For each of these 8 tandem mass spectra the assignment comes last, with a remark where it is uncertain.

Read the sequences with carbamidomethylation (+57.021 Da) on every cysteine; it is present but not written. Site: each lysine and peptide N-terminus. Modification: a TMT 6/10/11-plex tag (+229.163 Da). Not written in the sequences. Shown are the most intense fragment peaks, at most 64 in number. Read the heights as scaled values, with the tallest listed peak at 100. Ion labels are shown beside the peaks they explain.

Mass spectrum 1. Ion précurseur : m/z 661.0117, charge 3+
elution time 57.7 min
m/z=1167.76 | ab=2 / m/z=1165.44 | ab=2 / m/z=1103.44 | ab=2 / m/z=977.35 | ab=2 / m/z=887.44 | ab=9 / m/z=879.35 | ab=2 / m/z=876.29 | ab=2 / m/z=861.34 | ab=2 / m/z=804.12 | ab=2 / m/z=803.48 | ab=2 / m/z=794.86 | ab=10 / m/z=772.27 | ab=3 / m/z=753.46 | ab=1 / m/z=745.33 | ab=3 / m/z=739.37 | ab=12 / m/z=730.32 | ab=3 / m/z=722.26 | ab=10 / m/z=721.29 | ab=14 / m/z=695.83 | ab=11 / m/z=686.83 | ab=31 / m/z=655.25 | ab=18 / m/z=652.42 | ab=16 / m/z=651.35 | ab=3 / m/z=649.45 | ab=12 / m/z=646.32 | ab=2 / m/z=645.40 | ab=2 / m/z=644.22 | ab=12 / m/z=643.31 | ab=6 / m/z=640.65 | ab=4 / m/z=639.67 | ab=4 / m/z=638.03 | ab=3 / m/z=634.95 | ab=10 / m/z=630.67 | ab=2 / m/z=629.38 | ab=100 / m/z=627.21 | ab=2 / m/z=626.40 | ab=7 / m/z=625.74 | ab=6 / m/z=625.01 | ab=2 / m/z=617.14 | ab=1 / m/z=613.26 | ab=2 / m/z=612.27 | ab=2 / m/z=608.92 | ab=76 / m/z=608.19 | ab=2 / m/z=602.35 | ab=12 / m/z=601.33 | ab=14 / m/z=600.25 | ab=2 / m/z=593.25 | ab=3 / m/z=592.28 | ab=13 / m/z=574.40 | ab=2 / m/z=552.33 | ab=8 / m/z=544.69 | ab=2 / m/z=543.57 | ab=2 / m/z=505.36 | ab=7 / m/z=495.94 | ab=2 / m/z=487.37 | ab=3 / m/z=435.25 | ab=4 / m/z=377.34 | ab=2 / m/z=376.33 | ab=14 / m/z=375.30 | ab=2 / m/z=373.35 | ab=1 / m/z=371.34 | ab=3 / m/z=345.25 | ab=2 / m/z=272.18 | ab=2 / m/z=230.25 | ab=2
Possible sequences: unknown
Neutral mass: 1980.013 Da

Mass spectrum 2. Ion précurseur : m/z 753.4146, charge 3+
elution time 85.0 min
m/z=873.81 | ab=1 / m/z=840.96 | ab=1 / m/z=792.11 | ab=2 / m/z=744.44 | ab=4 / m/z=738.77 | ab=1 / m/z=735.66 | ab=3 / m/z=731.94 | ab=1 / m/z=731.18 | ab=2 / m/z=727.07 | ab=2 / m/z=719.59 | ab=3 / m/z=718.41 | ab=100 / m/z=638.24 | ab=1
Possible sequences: unidentified
Neutral mass: 2257.222 Da

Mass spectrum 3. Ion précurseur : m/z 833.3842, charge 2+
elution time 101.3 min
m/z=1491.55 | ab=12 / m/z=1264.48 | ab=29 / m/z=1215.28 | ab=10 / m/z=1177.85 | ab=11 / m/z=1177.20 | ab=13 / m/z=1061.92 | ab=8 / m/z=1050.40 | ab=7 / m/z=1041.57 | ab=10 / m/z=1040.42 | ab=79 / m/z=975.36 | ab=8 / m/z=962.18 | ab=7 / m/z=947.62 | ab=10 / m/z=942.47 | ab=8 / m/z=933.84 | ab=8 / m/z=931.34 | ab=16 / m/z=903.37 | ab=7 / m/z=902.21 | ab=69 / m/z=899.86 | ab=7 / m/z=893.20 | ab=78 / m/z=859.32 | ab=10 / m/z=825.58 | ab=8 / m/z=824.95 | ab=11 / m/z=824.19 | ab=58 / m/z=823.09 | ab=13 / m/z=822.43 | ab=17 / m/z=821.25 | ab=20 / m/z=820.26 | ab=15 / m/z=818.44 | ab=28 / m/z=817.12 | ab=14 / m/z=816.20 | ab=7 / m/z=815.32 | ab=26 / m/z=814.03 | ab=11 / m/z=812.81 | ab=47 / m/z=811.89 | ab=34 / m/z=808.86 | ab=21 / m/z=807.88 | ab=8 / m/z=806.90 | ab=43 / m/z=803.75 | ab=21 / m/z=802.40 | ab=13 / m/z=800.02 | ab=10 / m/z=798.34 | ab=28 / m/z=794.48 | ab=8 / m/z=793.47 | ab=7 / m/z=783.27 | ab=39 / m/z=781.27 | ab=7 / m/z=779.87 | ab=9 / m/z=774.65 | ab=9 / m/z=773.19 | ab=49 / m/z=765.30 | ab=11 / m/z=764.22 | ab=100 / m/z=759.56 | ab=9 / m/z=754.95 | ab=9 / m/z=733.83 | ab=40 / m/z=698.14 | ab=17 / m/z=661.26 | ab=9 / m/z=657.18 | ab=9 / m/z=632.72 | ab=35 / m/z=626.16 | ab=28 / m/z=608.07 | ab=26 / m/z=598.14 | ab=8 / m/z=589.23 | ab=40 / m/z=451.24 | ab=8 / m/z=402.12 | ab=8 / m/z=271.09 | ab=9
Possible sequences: no confident match
Neutral mass: 1664.754 Da

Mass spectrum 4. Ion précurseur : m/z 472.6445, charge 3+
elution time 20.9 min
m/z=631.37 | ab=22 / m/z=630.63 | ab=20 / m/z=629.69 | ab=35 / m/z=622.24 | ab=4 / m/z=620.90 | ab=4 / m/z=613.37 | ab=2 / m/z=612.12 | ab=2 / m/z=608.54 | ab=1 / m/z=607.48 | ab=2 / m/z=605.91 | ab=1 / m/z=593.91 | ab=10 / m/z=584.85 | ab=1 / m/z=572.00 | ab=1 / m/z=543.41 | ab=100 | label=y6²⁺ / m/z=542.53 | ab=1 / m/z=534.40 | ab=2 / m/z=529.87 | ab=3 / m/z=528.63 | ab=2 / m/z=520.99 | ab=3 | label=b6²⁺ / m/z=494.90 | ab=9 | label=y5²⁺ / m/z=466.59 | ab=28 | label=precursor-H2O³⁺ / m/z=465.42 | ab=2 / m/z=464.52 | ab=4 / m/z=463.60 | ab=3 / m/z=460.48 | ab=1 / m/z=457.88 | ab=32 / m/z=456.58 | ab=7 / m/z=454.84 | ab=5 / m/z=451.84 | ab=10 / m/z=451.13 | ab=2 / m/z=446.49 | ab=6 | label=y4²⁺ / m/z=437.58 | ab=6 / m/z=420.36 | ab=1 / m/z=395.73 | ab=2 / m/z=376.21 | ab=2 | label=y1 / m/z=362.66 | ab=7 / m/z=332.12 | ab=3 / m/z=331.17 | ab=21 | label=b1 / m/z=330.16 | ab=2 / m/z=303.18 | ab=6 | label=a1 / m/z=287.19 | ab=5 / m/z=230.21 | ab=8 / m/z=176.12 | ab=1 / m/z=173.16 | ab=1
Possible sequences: {"TPPTGKK": 0.80, "something unlisted": 0.20}
Neutral mass: 1414.912 Da

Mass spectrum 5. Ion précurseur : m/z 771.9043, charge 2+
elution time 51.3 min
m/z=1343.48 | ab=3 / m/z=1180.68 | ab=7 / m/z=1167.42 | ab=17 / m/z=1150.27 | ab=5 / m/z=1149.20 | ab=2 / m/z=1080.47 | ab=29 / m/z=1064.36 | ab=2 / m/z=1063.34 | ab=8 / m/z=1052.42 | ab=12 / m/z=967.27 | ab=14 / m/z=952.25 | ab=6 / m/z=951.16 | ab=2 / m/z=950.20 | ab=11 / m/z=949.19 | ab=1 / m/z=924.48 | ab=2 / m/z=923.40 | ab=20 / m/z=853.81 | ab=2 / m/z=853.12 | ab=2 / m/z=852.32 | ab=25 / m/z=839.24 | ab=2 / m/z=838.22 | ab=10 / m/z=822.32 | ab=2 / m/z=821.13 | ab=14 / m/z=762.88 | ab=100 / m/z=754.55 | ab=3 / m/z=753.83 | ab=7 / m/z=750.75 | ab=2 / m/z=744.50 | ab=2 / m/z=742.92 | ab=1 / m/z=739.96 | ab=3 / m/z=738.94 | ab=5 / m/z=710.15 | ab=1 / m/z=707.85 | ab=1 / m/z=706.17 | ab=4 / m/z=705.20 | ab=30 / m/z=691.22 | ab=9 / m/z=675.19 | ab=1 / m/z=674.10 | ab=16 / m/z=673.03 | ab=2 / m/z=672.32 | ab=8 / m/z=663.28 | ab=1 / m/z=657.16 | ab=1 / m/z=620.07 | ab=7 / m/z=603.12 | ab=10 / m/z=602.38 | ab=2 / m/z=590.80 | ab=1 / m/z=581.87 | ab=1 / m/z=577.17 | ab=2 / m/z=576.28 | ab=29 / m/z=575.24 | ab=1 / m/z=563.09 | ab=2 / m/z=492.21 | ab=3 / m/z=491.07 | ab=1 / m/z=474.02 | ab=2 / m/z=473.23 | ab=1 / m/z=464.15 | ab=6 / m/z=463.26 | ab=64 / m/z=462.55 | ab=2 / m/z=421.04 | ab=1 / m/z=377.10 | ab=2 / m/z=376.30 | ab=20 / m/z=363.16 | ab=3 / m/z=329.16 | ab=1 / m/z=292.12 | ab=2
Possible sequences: no confident match
Neutral mass: 1541.794 Da

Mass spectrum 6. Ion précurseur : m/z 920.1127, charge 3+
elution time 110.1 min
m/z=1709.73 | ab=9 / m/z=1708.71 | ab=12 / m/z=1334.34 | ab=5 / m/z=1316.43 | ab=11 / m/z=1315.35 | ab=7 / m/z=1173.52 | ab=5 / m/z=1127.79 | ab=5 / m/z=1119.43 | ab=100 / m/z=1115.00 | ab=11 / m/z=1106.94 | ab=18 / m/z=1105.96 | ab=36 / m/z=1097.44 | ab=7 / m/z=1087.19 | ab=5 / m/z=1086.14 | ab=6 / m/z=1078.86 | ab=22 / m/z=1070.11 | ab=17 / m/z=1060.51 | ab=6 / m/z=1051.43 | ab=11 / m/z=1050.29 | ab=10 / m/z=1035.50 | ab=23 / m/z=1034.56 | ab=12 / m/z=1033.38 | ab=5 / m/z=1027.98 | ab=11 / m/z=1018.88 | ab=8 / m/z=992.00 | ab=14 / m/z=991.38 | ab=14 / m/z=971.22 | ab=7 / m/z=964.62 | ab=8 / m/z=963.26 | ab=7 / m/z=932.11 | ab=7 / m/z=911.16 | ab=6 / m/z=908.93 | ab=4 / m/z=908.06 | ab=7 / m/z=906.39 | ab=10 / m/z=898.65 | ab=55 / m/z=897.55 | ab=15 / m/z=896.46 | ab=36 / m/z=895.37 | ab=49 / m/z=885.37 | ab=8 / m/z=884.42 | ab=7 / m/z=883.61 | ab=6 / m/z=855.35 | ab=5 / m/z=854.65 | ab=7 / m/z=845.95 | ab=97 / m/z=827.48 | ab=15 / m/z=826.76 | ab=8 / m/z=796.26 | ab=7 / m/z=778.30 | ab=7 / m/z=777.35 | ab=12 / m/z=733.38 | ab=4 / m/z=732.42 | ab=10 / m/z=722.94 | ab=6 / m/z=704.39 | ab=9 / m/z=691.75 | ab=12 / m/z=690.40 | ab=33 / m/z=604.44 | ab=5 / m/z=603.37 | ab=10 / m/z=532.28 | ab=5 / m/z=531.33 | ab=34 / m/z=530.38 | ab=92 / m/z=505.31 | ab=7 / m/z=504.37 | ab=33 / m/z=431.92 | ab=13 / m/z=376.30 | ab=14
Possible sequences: unknown
Neutral mass: 2757.316 Da

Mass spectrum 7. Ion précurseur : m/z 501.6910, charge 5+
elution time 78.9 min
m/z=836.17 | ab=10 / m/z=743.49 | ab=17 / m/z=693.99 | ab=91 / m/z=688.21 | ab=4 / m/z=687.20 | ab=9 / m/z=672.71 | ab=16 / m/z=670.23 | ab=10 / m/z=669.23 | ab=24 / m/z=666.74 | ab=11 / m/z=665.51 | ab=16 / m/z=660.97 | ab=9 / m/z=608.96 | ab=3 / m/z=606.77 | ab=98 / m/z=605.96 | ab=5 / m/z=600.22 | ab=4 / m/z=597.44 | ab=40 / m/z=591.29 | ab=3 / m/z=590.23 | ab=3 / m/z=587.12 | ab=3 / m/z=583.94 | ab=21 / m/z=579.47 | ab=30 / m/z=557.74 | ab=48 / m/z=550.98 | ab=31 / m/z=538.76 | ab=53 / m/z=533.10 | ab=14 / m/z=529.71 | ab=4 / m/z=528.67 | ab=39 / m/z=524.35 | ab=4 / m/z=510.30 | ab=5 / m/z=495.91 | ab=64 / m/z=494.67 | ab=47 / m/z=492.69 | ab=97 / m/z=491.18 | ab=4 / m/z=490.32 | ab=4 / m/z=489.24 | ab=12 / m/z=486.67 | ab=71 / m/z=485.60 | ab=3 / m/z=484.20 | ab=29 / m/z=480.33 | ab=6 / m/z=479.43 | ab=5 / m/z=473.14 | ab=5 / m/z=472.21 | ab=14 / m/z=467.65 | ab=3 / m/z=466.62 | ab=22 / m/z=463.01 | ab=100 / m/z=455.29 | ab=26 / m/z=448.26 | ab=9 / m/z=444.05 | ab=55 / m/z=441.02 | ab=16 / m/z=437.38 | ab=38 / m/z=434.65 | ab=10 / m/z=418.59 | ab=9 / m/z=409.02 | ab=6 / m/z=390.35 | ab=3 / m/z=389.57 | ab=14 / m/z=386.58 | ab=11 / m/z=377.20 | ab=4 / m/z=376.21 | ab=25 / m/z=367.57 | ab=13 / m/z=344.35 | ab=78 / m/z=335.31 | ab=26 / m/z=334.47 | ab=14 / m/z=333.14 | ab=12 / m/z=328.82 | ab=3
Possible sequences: no reliable match
Neutral mass: 2503.419 Da

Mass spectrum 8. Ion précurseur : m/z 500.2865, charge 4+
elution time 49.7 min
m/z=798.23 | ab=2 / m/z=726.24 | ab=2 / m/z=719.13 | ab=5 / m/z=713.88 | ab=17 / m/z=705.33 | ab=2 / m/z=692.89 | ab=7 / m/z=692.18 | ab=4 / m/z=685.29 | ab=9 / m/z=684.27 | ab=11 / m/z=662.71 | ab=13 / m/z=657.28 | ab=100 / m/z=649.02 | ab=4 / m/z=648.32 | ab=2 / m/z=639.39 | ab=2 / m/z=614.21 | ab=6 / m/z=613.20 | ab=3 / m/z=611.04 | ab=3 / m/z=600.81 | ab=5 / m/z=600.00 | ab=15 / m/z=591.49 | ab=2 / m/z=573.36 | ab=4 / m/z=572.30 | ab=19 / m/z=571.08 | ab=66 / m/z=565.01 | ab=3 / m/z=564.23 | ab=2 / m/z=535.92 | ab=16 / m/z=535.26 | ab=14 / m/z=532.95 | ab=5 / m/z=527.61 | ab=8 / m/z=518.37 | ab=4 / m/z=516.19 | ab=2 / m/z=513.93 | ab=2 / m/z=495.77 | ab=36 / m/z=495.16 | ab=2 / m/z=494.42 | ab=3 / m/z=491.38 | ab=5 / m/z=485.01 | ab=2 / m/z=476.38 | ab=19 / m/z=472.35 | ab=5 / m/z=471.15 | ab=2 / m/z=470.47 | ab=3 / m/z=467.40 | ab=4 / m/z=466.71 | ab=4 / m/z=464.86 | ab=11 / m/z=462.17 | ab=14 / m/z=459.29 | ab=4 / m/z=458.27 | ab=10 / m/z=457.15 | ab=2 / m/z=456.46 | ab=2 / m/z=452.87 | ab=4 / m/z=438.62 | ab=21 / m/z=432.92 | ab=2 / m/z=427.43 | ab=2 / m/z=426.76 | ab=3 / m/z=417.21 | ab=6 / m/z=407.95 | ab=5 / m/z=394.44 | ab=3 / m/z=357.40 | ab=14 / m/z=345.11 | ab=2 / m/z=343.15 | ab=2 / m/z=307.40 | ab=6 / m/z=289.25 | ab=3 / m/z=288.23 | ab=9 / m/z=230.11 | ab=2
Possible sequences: unknown
Neutral mass: 1997.117 Da

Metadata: The sample originates from Mus musculus. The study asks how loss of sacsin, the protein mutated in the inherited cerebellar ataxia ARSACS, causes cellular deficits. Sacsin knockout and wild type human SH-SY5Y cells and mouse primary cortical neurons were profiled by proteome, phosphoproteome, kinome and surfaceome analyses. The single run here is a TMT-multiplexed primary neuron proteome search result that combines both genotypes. The protease here was trypsin. The data were collected using CID fragmentation. MS2 resolution: low (0.5 m/z tolerance).